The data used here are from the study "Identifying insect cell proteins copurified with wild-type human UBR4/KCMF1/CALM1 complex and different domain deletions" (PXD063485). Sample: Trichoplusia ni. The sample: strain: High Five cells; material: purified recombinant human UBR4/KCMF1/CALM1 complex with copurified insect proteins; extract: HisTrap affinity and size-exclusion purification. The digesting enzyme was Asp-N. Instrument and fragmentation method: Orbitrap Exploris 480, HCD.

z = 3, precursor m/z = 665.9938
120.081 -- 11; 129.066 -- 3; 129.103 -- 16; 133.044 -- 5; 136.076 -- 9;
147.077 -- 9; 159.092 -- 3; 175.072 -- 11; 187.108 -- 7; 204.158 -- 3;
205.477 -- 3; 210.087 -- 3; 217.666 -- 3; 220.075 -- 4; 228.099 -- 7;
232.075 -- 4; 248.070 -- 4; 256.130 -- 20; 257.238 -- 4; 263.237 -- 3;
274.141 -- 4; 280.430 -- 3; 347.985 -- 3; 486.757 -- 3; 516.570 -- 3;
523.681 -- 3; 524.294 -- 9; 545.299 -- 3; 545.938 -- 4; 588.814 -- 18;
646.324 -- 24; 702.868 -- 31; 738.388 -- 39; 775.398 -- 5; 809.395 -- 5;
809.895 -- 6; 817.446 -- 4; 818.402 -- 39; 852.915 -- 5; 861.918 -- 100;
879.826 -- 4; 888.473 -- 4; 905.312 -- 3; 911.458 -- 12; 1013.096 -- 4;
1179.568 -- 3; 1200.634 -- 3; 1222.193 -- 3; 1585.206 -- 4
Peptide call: SSVSC(cam)ALDEAAAALTRMRS (confidence 90%)
Chemical formula: C79H138N26O30S2
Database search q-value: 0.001
From protein: Ankyrin repeat domain-containing protein 17 isoform X1 (LOC113496677, A0A7E5VUF2)
Taxon: Trichoplusia ni
Peptide ends: one end was not made by the enzyme
Assigned peaks:
524.294: y10²⁺
588.814: y11²⁺ +E
646.324: y12²⁺ +D
702.868: y13²⁺ +L
738.388: y14²⁺ +A
818.402: y15²⁺ +C(cam)
861.918: y16²⁺ +S
911.458: y17²⁺ +V
175.072: b2 +SS
274.141: b3 +V
888.473: y8-NH3
809.395: y15-H2O²⁺
809.895: y15-NH3²⁺
852.915: y16-H2O²⁺
256.130: b3-H2O
147.077: a2
187.108: int. SV
220.075: int. SC(cam)-CO
232.075: int. C(cam)A
248.070: int. SC(cam)
545.299: int. TRMR
133.044: immonium C(cam)